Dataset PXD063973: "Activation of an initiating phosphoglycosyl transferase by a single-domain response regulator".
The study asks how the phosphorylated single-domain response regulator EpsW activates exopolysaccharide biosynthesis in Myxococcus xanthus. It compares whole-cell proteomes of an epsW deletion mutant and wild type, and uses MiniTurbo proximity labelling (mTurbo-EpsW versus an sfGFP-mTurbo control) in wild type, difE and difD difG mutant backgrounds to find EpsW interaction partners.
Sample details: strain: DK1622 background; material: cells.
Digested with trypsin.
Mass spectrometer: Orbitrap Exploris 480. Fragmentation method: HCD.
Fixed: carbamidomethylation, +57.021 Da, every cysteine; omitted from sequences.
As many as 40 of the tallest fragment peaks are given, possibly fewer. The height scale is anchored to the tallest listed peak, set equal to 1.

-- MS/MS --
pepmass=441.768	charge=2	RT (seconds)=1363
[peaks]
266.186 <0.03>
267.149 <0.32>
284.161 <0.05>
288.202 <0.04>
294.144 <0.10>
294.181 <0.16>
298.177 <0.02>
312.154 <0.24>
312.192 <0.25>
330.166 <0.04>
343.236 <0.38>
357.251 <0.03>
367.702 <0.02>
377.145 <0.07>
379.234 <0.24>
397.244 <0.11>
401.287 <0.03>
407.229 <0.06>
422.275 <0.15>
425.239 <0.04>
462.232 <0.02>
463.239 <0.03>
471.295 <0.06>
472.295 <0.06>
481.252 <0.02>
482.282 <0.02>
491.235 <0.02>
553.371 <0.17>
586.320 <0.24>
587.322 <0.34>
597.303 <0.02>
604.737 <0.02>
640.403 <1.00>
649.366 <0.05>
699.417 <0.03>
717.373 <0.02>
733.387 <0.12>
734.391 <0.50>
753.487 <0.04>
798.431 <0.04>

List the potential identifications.
ELSLPPVK
Reliability: 0.99

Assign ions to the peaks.
640.403 -> y6, 343.236 -> y3, 312.192 -> y6-NH3^2+, 312.154 -> b3-H2O, 553.371 -> y5, 294.181 -> internal PPV, 422.275 -> y4-H2O, 753.487 -> y7, 425.239 -> b4-H2O, 330.166 -> b3, 298.177 -> internal SLP

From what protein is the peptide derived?
Iron-sulfur cluster assembly scaffold protein IscU (iscU, Q1D2G5), residues 96 to 103.

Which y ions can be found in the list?
y3, y5, y6 and y7.

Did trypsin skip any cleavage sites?
Count: 0.

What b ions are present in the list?
b3.